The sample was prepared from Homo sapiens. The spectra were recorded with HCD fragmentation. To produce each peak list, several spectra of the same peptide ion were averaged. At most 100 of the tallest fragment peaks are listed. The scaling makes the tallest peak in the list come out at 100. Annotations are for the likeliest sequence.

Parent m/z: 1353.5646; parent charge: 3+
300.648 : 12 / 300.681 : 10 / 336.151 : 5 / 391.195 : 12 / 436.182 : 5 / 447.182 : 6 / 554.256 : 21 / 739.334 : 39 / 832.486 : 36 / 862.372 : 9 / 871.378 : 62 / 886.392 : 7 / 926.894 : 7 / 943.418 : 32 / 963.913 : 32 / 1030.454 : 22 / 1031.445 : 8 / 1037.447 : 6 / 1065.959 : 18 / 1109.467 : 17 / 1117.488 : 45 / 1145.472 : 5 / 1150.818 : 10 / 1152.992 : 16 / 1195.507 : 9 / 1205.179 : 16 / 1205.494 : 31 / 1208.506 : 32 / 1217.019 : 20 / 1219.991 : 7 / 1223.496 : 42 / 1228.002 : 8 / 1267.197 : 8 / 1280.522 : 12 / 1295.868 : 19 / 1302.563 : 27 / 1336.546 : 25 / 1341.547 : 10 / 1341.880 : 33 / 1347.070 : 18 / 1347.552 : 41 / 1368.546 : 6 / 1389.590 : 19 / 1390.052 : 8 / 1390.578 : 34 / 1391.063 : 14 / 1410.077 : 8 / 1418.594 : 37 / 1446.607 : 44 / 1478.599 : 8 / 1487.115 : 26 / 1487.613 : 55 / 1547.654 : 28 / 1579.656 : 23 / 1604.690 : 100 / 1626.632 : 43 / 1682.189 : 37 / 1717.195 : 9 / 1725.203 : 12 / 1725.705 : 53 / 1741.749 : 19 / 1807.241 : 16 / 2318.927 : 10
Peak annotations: y3 (391.195), y4 (554.256), y6 (739.334), y7 (886.392), y8 (943.418), y9 (1030.454), y10 (1117.488), y12 (1302.563), y13 (1389.590), y14 (1446.607), y15 (1547.654), y16 (1604.690), y17 (1741.749), y17++ (871.378), y19++ (963.913), y20++ (1037.447), y21++ (1065.959), y22++ (1109.467), y23++ (1152.992), y24++ (1217.019), y28++ (1390.052), y29++ (1418.594), y30++ (1487.115), y32++ (1579.656), y35++ (1725.203), b5 (447.182), b12 (1223.496), b13 (1280.522), b17 (1626.632), b25++ (1228.002), y17-H2O++ (862.372), y18-NH3++ (926.894), y24-NH3++ (1208.506), y29-NH3++ (1410.077), y30-NH3++ (1478.599), b12-H2O (1205.494), a12 (1195.507), precursor-H2O+++ (1347.552), SGQY internal (436.182), y9 isotope (1031.445), y30++ isotope (1487.613)
Likeliest peptide: SSSGQYSGFGQHGSGSDQSSGFGQHGTGSGQSSGFGQYESR, probability 99%
Modified residues: none
Explained intensity: 72%
Cleavages seen: 25 of 40
From protein: Filaggrin-2 (FLG2, Q5D862)
Species: Homo sapiens